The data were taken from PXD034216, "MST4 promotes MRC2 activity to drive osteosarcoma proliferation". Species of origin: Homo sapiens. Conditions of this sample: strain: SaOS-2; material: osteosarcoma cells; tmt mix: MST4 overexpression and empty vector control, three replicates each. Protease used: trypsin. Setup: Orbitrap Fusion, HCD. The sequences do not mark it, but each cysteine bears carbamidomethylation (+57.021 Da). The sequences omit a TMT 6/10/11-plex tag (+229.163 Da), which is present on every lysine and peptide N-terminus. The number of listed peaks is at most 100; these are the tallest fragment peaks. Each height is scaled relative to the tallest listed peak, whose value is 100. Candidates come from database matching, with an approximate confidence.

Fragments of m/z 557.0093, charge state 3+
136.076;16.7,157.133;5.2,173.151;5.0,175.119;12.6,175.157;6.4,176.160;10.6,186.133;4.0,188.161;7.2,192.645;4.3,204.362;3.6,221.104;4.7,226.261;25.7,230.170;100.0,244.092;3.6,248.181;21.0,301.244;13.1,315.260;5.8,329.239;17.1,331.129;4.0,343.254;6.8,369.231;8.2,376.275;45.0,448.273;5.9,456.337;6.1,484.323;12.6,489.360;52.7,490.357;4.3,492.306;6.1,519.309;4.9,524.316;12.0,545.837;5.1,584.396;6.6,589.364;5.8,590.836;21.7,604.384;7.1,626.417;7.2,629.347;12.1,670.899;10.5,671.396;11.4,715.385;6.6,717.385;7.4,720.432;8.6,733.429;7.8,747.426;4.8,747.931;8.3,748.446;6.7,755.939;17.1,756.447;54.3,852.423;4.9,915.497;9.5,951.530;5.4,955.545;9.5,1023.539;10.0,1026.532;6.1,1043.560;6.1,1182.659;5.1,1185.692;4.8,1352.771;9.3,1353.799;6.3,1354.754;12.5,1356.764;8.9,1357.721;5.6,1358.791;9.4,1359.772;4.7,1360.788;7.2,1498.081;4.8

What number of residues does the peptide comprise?
Peptide length = 8 residues.

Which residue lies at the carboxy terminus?
Lysine (K).

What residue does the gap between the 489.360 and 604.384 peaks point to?
gap=115.024; residue=aspartate (D); residue mass=115.027

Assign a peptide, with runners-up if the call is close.
  VYSKEDLK (confidence 0.99)

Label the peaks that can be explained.
376.275 [y1], 489.360 [y2], 604.384 [y3], 733.429 [y4], 589.364 [y6++], 670.899 [y7++], 329.239 [b1], 492.306 [b2], 590.836 [b6++], 524.316 [b5-H2O++], 301.244 [a1], 136.076 [immonium Y], 230.170 [cleaved tag], 671.396 [y7++ isotope]

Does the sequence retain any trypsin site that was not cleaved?
Missed sites: 1, after K4.

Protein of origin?
Protein-arginine deiminase type-2 (PADI2, Q9Y2J8), residues 172 to 179.